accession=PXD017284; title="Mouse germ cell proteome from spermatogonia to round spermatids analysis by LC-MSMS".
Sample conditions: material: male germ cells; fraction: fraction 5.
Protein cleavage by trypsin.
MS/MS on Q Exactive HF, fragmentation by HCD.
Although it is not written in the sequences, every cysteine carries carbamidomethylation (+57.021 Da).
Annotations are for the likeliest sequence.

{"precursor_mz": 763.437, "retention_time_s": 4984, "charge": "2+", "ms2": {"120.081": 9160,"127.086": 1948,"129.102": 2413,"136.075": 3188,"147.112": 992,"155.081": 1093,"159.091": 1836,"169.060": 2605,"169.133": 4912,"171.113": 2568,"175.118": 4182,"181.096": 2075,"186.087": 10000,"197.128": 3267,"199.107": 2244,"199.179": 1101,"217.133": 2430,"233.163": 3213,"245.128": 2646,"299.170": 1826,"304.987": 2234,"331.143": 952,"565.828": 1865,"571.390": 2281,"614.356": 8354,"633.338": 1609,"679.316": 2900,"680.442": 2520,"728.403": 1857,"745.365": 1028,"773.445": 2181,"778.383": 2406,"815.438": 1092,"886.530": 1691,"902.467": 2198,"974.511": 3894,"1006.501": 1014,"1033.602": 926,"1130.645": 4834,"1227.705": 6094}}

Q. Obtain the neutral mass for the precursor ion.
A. First m/z − 1.00728, then × 2: 1524.859 Da.

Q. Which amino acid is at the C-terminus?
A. Residue: arginine (R).

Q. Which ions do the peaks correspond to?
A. 175.12 (y1) | 571.39 (y5) | 773.45 (y7) | 886.53 (y8) | 1033.60 (y9) | 1130.65 (y10) | 565.83 (y10^2) | 1227.71 (y11) | 614.36 (y11^2) | 186.09 (b2) | 299.17 (b3) | 169.06 (b2-NH3) | 217.13 (int(PF-CO)) | 245.13 (int(PF)) | 120.08 (immonium F)

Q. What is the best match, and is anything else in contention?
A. GQLPPFISDALVLR - 0.99

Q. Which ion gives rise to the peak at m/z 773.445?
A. m/z 773.445 = y7; the last 7 residues (SDALVLR), charge 1+.